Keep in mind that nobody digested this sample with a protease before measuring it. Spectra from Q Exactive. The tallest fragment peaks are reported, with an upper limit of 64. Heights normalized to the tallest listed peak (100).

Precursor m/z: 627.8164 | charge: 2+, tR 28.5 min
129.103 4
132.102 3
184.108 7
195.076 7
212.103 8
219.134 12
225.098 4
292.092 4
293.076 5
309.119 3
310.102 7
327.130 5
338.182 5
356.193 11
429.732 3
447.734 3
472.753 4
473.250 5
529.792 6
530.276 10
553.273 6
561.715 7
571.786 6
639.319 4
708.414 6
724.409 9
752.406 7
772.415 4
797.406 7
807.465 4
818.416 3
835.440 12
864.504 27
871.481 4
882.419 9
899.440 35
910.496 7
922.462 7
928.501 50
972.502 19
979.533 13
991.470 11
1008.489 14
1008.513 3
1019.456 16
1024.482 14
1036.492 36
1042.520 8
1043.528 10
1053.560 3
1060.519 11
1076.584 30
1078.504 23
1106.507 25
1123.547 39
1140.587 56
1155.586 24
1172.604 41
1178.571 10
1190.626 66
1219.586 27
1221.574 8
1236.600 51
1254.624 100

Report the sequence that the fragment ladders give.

The precursor has m/z 627.8164 and charge 2+, which gives a neutral mass of 1253.618 Da.

Series: y; read from: C-terminus; start: water plus a proton (19.018):
y1 132.102: +113.084 = L/I
y2 219.134: +87.032 = S
y3 356.193: +137.059 = H
y? 772.415: +416.222 = a gap, not read here
y? 871.481: +99.066 = V
y? 928.501: +57.020 = G
y? 1043.528: +115.027 = D
y? 1140.587: +97.059 = P
What remains between the final y ion and the whole peptide (MH+)? 114.04 = N

b series, read from the N-terminus, starting from a proton (1.007):
b2 212.103: +211.096 = tentatively N + P, order unknown
b3 327.130: +115.027 = D
b? 639.319: +312.189 = possibly R + R
b? 752.406: +113.087 = L/I
b? 899.440: +147.034 = M(+15.99)
b? 1036.492: +137.052 = H
Last b -> MH+ - H2O (whole peptide): 200.12 = tentatively L/I + S, or T + V, order unknown

Between the cleavages of b 639.319 and y 772.415, by the precursor mass: 156.10 = R

We match the spectrum to NPDGVRIM[+15.9949]HSL, calculated mass 1253.619 Da. Caveat: nothing in these steps tells L from I.

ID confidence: 99%
Labelled peaks: 132.102 [y1], 219.134 [y2], 356.193 [y3], 772.415 [y6], 871.481 [y7], 928.501 [y8], 1043.528 [y9], 1140.587 [y10], 212.103 [b2], 327.130 [b3], 639.319 [b6], 752.406 [b7], 899.440 [b8], 1036.492 [b9], 338.182 [y3-H2O], 708.414 [y6-CH4SO], 864.504 [y8-CH4SO], 910.496 [y8-H2O], 979.533 [y9-CH4SO], 1076.584 [y10-CH4SO], 195.076 [b2-NH3], 309.119 [b3-H2O], 310.102 [b3-NH3], 835.440 [b8-CH4SO], 882.419 [b8-NH3], 972.502 [b9-CH4SO], 1106.507 [b10-NH3], 184.108 [a2], 724.409 [a7], 1254.624 [p]